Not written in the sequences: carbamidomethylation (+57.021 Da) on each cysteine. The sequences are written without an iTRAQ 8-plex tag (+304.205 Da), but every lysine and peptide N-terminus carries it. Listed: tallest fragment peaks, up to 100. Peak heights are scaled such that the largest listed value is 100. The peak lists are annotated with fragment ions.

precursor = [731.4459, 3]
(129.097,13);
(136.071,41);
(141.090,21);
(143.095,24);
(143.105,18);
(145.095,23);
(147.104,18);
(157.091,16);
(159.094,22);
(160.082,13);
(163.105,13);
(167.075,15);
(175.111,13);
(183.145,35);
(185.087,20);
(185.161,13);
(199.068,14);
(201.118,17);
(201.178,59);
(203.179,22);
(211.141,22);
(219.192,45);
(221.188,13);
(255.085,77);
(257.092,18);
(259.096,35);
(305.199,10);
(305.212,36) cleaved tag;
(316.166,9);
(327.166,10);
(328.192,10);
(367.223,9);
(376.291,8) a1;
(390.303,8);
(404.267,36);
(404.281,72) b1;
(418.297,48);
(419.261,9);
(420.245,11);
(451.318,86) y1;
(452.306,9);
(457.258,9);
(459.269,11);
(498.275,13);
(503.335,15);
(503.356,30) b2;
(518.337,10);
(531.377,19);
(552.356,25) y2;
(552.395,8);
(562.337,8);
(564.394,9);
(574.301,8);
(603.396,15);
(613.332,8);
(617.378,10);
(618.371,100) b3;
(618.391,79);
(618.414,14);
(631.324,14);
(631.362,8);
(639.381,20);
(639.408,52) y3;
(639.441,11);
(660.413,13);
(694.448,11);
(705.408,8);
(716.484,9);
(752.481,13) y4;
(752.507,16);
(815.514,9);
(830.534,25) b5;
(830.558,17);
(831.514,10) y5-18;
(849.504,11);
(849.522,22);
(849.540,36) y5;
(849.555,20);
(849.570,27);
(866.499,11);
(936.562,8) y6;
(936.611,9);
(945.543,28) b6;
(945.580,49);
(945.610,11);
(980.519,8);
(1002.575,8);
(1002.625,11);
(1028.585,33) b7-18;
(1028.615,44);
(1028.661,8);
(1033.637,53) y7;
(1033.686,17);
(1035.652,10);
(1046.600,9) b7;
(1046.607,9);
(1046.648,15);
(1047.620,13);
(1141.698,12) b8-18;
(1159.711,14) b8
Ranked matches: {"VVDLVDTLPSPLSTK": "very high"}
Modifications: only the fixed ones
Elemental formula: C85[13C]14H170N22[15N]2O30
Monoisotopic mass: 2191.2925 Da
Matched intensity: 31%
Protein match: Glutamate decarboxylase (Ahy_A05g022651, A0A445D168)
Measured neutral mass: 2191.316 Da

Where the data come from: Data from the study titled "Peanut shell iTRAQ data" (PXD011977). Biological source: Arachis hypogaea. Enzymatic digestion was performed using trypsin. Data acquired on TripleTOF 5600.